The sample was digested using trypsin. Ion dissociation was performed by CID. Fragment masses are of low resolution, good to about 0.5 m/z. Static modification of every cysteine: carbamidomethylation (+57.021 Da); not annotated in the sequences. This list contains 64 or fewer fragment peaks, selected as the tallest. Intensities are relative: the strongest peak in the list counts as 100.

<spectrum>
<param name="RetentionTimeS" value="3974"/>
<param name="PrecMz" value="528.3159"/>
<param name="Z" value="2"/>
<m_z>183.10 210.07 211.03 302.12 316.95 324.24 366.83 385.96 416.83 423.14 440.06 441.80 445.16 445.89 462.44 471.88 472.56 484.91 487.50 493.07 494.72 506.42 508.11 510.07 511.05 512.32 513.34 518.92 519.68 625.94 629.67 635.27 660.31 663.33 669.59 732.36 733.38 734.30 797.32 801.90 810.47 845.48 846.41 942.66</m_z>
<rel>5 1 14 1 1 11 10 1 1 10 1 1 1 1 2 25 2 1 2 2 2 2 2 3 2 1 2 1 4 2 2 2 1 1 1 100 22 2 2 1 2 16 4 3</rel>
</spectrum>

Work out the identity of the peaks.
732.36,y6
366.83,y6++
845.48,y7
423.14,y7++
942.66,y8
471.88,y8++
211.03,b2
324.24,b3
183.10,a2
733.38,y6 isotope
846.41,y7 isotope

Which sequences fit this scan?
1. IPIPELFAR: 0.99

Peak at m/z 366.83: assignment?
The identity of the m/z 366.83 peak is y6++: the last 6 residues (PELFAR), charge 2+.

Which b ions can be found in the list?
b2 and b3.

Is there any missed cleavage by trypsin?
Missed sites: 0.